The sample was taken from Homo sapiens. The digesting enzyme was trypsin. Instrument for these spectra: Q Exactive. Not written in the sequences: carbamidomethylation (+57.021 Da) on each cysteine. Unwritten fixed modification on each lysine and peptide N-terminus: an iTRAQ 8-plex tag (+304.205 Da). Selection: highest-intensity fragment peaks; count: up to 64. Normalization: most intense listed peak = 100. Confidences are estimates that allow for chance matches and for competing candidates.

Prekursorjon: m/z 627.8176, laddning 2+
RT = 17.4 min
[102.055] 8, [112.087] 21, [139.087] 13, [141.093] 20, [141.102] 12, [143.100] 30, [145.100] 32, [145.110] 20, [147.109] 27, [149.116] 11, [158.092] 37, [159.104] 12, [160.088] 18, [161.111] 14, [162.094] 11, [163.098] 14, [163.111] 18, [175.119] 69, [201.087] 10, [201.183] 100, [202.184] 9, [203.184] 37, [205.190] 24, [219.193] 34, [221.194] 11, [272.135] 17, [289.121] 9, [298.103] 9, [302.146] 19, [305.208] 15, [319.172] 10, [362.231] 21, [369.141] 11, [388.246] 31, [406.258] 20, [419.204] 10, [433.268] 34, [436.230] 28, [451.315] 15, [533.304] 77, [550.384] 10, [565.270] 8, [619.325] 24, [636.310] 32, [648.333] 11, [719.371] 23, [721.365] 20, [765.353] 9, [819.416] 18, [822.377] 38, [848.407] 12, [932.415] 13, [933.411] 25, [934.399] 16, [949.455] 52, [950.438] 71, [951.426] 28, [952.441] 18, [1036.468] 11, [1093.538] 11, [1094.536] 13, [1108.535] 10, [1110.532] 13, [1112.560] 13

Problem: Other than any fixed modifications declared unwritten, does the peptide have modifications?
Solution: No, none to report.

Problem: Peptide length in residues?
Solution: It contains 8 residues.

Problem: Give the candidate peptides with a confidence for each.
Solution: QGEAEFNR
Confidence in the match: 0.99
Other candidates: none

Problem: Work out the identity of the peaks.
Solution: 175.119 = y1; 436.230 = y3; 565.270 = y4; 636.310 = y5; 765.353 = y6; 822.377 = y7; 433.268 = b1; 819.416 = b5; 158.092 = y1-NH3; 272.135 = y2-NH3; 419.204 = y3-NH3; 949.455 = b6-NH3; 102.055 = imm E; 112.087 = imm R-NH3
Probable second peptide in the scan: TEADTISGR, 2+, precursor 627.33. Ions: 319.172 = y3; 533.304 = y5; 648.333 = y6; 719.371 = y7; 721.365 = b4; 848.407 = y8